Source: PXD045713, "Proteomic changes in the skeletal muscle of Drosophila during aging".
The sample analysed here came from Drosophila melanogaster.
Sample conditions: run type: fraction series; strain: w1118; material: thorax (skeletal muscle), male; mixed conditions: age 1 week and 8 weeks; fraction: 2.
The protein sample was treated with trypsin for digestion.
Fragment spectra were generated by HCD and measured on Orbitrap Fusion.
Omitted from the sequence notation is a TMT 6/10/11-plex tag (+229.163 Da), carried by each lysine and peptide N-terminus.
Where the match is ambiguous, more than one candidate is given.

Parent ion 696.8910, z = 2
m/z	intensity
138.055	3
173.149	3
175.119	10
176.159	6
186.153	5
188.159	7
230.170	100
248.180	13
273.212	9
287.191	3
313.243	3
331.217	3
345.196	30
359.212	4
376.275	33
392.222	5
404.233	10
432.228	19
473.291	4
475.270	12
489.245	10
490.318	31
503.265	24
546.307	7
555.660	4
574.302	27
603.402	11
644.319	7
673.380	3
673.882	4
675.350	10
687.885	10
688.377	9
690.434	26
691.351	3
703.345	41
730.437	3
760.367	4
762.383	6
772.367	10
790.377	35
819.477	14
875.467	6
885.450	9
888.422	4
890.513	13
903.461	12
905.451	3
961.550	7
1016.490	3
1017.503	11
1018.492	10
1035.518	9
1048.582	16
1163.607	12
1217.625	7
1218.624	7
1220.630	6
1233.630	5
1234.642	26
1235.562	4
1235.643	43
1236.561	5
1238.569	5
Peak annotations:
230.170,whole tag
345.196,b1
376.275,y1
404.233,a2
432.228,b2
473.291,y2-NH3
475.270,a3
490.318,y2
503.265,b3
546.307,a4
574.302,b4
603.402,y3
675.350,a5
687.885,p-H2O++
688.377,p-NH3++
690.434,y4
703.345,b5
762.383,a6
772.367,b6-H2O
790.377,b6
819.477,y5
875.467,a7
885.450,b7-H2O
890.513,y6
903.461,b7
961.550,y7
1017.503,b8
1048.582,y8
Best candidate: DSAAESINK (confidence 0.99)
Modified residues: only the fixed ones | Precursor mass error: +0.9 ppm | Matched intensity: 67% | Source protein: LD10135p (A16, Q9VK43) | Position in protein: 47-55 | Species: Drosophila melanogaster | Precursor neutral mass: 1391.767 Da | Order taken from the database: none